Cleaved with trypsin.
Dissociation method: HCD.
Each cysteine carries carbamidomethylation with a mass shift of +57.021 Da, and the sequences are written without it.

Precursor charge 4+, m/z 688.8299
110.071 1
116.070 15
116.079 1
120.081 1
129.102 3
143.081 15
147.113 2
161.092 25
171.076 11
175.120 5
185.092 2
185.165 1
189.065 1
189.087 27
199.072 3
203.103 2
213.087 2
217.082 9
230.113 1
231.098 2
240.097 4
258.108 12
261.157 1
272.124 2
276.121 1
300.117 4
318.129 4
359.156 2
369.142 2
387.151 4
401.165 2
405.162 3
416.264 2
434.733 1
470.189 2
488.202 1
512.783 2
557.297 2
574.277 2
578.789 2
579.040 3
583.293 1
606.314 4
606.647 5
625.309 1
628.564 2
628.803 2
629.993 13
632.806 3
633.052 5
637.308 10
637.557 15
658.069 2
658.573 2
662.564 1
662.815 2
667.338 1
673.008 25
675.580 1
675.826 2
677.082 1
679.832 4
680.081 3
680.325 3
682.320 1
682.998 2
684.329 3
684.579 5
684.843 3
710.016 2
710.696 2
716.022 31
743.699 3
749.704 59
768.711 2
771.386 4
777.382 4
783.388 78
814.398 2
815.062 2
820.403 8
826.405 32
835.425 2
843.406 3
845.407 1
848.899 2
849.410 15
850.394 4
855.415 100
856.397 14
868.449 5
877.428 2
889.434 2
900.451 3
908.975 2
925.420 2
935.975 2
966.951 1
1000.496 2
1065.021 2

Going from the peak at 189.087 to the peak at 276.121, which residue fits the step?
The spacing of 87.034 matches serine (S), whose residue mass is 87.032.

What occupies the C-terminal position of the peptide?
Residue: arginine (R).

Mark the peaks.
y1 +R 175.120
y4 +VAA 416.264
y7 +PEE 771.386
y8 +P 868.449
y8^2 434.733
y9^2 +R 512.783
y15^2 835.425
y15^3 557.297
y16^2 +F 908.975
y16^3 606.314
y17^3 +A 629.993
y18^3 +E 673.008
y19^3 +E 716.022
y20^3 +T 749.704
y21^3 +T 783.388
y22^3 +E 826.405
y23^3 +S 855.415
b2 +ST 189.087
b3 +S 276.121
b4 +E 405.162
y16-17^2 900.451
y17-17^2 935.975
y18-17^2 1000.496
y19-17^2 1065.021
b2-18 171.076
b3-18 258.108
b4-18 387.151
b5-18 488.202
a2 161.092
p-18^4 684.329
p-17^4 684.579
int AA 143.081
int TT-18 185.092
int SE-18 199.072
int TT 203.103
int ET-18 213.087
int SE 217.082
int ET 231.098
int TSE-18 300.117
int TSE 318.129
Imm-F 120.081
y16^3 iso1 606.647

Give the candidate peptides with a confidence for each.
STSETTEEAFSSSVRERPPEEVAAR
How sure: 99%

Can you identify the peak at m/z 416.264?
The peak at m/z 416.264 belongs to y4, i.e. the last 4 residues (VAAR), charge 1+.